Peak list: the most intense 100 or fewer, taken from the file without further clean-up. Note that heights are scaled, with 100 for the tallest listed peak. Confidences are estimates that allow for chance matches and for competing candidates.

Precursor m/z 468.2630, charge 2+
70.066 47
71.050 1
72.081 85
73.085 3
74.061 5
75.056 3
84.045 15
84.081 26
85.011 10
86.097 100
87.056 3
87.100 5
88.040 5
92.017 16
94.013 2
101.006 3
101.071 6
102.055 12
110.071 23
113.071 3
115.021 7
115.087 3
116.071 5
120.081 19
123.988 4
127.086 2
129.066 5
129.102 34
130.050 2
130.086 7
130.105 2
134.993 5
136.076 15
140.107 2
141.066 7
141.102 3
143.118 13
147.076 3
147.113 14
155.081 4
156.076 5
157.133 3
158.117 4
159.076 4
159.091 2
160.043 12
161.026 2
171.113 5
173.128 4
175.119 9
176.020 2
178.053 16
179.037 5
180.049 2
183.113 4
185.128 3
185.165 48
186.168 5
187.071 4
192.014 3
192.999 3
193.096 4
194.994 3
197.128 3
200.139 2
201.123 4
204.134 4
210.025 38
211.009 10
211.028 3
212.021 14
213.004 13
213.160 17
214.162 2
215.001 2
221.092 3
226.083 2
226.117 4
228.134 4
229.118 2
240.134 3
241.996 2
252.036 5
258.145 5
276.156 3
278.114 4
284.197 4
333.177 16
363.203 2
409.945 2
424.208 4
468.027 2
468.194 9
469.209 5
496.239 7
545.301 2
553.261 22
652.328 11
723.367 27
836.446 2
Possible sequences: {"VLAVGYGEK": 0.99}
Calculated mass: 934.5124 Da; Precursor error: -1.0 ppm; Explained intensity: 57%; Bonds covered: 8 of 8; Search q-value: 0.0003; Protein's organism: Homo sapiens; Precursor neutral mass: 934.511 Da; Peptide ends: one end was not made by the enzyme
Peak annotations: 72.081: imm. V, 73.085: imm. V isotope, 84.045: imm. E-H2O, 84.081: imm. K-NH3, 86.097: imm. L/I, 87.100: imm. L/I isotope, 102.055: imm. E, 129.102: y1-H2O, 130.086: y1-NH3, 130.105: y1-H2O isotope, 136.076: imm. Y, 143.118: internal AV-CO, 147.113: y1, 157.133: internal LA-CO, 159.076: internal GE-CO, 171.113: internal AV, 185.128: internal LA, 185.165: a2, 186.168: a2 isotope, 187.071: internal GE, 193.096: internal GY-CO, 213.160: b2, 214.162: b2 isotope, 221.092: internal GY, 228.134: internal AVG, 258.145: y2-H2O, 276.156: y2, 278.114: internal GYG, 284.197: b3, 333.177: y3, 496.239: y4, 553.261: y5, 652.328: y6, 723.367: y7, 836.446: y8

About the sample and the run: Material from Homo sapiens was analysed. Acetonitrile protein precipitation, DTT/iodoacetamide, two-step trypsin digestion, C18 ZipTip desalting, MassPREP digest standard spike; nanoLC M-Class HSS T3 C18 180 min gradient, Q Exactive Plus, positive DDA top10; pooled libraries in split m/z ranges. Conditions of this sample: material: eccrine sweat; clinical group: healthy. Peptides were generated by digestion with trypsin. Which instrument? Q Exactive Plus. Fragment m/z values are singly charged equivalents where a charge could be assigned, and as recorded otherwise.